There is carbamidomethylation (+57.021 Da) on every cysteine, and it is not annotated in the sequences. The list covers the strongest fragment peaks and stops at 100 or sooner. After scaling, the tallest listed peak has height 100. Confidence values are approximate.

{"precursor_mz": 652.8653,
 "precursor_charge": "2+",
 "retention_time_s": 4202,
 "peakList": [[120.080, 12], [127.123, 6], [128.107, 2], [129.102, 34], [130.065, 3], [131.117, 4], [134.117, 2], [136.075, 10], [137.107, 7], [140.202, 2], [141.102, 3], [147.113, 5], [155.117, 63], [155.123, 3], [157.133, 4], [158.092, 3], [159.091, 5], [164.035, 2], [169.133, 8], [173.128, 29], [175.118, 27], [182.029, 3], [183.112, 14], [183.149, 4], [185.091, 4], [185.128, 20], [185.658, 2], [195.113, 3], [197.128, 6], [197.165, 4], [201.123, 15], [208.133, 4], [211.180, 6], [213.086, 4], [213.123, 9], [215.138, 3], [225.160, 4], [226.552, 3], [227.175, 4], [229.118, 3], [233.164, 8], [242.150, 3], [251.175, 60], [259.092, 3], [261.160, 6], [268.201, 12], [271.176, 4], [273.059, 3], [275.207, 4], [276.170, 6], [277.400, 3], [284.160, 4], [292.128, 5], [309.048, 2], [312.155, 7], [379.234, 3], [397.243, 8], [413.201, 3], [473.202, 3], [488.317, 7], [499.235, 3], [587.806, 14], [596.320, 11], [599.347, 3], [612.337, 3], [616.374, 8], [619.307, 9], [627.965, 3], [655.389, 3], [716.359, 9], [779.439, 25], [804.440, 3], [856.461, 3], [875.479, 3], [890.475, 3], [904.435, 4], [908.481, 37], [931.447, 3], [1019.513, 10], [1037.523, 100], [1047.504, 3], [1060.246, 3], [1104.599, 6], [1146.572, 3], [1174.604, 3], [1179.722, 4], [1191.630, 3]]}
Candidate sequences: not identified
Neutral mass: 1303.716 Da

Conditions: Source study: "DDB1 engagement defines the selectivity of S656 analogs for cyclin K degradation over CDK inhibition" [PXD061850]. The sample under study is from Homo sapiens. The sample: strain: OCI-AML5; material: cells. Proteins were subjected to digestion with trypsin. The instrument was Q Exactive HF, and the fragmentation method was HCD.